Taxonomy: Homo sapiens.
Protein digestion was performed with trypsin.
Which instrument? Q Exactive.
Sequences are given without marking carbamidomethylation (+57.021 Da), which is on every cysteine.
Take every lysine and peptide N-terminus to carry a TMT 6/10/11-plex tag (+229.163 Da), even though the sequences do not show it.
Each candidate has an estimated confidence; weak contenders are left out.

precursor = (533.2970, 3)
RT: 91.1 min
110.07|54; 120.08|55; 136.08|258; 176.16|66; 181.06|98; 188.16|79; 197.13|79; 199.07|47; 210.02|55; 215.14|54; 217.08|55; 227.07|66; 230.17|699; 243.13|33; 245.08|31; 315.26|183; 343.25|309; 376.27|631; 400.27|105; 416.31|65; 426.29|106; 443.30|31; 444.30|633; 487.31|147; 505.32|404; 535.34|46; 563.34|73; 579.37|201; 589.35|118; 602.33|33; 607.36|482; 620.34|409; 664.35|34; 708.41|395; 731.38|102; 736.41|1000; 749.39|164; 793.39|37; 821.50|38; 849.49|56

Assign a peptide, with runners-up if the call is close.
1) LTYEIEDEK (0.99)

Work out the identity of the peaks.
imm(Y) 136.08
int EI-CO 215.14
int ED-CO 217.08
int ED-H2O 227.07
intact tag 230.17
int EI 243.13
int ED 245.08
a1 315.26
b1 343.25
y1 376.27
a2 416.31
b2-H2O 426.29
b2 444.30
y2-H2O 487.31
y2 505.32
a3 579.37
b3-H2O 589.35
y3-H2O 602.33
b3 607.36
y3 620.34
a4 708.41
y4-H2O 731.38
b4 736.41
y4 749.39
a5 821.50
b5 849.49